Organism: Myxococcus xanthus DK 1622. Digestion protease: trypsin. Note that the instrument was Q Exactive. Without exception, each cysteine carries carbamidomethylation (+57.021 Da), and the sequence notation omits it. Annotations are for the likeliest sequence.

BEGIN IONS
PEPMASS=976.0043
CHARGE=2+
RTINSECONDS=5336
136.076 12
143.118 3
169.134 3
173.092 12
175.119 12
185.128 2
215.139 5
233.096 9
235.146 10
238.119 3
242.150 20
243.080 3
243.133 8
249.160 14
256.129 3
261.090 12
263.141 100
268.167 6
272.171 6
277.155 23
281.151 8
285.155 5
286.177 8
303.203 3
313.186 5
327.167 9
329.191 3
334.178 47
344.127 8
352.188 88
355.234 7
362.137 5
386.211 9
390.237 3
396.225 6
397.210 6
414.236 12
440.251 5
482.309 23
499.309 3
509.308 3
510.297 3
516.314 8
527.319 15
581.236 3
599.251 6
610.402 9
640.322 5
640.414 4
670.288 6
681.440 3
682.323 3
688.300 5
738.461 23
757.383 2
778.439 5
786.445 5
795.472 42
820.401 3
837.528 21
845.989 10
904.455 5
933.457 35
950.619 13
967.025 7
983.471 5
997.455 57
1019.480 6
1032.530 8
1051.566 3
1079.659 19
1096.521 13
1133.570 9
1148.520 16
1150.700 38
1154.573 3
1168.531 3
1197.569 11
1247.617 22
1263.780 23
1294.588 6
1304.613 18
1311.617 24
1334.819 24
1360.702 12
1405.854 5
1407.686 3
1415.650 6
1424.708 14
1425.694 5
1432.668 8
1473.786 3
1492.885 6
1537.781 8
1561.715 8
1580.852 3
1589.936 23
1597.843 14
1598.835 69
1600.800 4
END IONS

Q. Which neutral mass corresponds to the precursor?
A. Mass (neutral) 1949.994 Da, computed as (m/z − 1.00728) × 2.

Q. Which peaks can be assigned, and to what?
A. 136.076 (immonium Y), 173.092 (b2), 175.119 (y1), 268.167 (b3-H2O), 286.177 (b3), 396.225 (b4-H2O), 397.210 (b4-NH3), 414.236 (b4), 509.308 (b5-H2O), 510.297 (b5-NH3), 527.319 (b5), 682.323 (y5), 933.457 (y8-CH4SO), 997.455 (y8), 1032.530 (y9-CH4SO), 1096.521 (y9), 1133.570 (y10-CH4SO), 1197.569 (y10), 1247.617 (y11-CH4SO), 1294.588 (y11-NH3), 1311.617 (y11), 1360.702 (y12-CH4SO), 1407.686 (y12-NH3), 1424.708 (y12), 1473.786 (y13-CH4SO), 1537.781 (y13)

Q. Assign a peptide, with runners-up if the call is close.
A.
- TALQLLNTVPAM(+15.99)SWYAR (90%)
Probable co-eluting peptide: EMTPSAALAEIVGAKPLPR [z=2] - 261.090 (b2), 272.171 (y2), 362.137 (b3), 482.309 (y4), 610.402 (y5), 681.440 (y6), 688.300 (b7), 738.461 (y7), 837.528 (y8), 950.619 (y9), 1079.659 (y10), 1150.700 (y11), 1263.780 (y12), 1334.819 (y13), 1405.854 (y14), 1492.885 (y15), 1589.936 (y16)